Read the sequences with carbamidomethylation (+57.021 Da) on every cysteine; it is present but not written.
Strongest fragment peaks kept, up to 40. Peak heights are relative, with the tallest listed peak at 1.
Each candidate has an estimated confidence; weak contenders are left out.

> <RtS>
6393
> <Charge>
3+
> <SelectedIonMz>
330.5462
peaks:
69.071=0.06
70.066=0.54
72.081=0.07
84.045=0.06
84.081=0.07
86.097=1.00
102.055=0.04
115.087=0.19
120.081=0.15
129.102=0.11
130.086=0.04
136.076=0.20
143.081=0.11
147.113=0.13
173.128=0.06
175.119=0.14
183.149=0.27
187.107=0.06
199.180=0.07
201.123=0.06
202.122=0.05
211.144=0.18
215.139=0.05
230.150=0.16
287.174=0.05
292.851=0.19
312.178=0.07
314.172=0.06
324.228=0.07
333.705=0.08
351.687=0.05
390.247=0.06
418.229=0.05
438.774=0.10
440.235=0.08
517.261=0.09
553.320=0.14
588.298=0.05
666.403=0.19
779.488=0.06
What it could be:
1. IPLLLQHR	99%
Mods: none; Formula: C46H80N14O10; Precursor mass error: -1.4 ppm; Matched intensity: 61%; Cleavages seen: 7 of 7; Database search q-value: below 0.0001; Measured neutral mass: 988.617 Da; Residues whose order the peaks leave open: none
What each peak is: imm. P at 70.066, imm. Q-NH3 at 84.045, imm. L/I at 86.097, y(1) at 175.119, a(2) at 183.149, b(2) at 211.144, y(7)^3+ at 292.851, y(2) at 312.178, b(3) at 324.228, y(5)^2+ at 333.705, y(6)^2+ at 390.247, y(7)^2+ at 438.774, y(3) at 440.235, y(4) at 553.320, y(5) at 666.403, y(6) at 779.488

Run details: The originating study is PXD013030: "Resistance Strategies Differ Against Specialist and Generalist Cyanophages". Sample conditions: organism: Synechococcus; treatment: cyanophage infection. The peptides result from digestion with trypsin. Mass spectrometer: Q Exactive. Fragmentation method: HCD.